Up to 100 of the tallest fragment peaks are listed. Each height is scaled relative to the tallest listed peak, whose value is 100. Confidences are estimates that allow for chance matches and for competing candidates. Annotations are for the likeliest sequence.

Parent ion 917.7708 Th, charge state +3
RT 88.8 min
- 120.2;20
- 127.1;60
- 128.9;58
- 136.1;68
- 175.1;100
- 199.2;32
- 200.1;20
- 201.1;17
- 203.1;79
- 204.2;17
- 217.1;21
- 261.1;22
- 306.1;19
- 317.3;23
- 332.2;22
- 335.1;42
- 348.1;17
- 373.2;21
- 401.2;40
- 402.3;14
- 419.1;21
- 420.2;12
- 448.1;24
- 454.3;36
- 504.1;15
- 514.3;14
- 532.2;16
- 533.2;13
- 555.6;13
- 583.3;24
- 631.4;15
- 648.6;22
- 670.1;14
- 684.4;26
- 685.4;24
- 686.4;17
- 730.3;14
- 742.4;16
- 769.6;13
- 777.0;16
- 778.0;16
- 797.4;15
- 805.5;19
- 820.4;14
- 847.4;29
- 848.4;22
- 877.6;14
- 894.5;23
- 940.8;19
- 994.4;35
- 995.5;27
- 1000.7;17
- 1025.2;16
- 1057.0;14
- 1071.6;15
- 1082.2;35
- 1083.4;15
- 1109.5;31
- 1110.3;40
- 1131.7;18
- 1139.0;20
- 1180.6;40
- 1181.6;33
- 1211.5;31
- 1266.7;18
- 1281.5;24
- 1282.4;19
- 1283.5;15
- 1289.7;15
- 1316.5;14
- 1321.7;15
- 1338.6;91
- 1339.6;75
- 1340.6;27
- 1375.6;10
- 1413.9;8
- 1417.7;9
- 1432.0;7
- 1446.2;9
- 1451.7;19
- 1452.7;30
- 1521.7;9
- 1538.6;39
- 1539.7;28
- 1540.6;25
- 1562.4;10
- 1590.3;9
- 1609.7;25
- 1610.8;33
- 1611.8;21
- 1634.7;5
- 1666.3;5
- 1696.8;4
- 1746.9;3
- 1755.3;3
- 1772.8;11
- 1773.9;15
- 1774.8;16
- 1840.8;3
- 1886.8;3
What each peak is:
120.2: immonium F
136.1: immonium Y
175.1: a2
203.1: b2
317.3: y3
332.2: b3
401.2: b4-H2O
402.3: b4-H2O iso1
419.1: b4
454.3: y4
532.2: b5
583.3: y5
670.1: y12²⁺
684.4: y6
805.5: y15²⁺
847.4: y7
994.4: y8
995.5: y8 iso1
1000.7: y18²⁺
1082.2: y19²⁺
1109.5: y9
1110.3: y20²⁺
1180.6: y10
1181.6: y10 iso1
1281.5: y11
1282.4: y11 iso1
1338.6: y12
1339.6: y12 iso1
1451.7: y13
1521.7: y14-NH3
1538.6: y14
1539.7: y14 iso1
1609.7: y15
1772.8: y16
1773.9: y16 iso1
1886.8: b18-H2O
What it could be:
#1 AMESLGYNLYASLGTADFYTEHGIK, high, 99%
Mods: none
Share of listed intensity explained: 51%
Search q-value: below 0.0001
Neutral mass: 2750.291 Da

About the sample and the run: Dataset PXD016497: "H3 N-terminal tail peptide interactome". organism=Xenopus laevis. Experimental condition: material: egg extract; extract: biotinylated H3.3 N-terminal tail peptide pull-down, streptavidin beads. The enzyme used for digestion was trypsin. Instrument: Orbitrap Fusion (fragmentation by HCD). Fragments were measured at unit resolution, so match them within 0.5 m/z.